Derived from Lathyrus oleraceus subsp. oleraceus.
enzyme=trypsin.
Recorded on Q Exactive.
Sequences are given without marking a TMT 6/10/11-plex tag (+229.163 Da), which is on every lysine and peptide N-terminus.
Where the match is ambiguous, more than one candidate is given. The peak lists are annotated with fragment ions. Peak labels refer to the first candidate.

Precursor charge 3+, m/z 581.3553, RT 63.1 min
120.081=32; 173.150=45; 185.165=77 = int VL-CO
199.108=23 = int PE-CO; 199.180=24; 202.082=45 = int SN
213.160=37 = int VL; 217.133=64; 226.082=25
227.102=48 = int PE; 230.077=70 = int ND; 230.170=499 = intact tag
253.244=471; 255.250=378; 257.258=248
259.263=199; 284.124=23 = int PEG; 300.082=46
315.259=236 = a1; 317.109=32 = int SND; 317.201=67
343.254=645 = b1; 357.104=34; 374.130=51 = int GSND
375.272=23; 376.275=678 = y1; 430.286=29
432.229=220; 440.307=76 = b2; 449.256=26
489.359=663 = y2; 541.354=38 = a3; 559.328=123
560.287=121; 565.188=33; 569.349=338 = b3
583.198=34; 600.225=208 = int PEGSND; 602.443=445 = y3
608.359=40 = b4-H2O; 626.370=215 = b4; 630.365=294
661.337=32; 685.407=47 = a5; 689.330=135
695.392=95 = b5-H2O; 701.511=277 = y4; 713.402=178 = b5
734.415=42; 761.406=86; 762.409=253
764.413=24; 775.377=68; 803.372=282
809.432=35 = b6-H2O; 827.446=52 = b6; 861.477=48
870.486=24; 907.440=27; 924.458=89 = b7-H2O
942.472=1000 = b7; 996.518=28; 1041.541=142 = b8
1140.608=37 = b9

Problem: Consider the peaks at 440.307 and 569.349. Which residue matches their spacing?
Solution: The interval measures 129.042 and matches glutamate (E), residue mass 129.043.

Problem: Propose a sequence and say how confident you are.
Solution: IPEGSNDVVLLK
Probability: 99%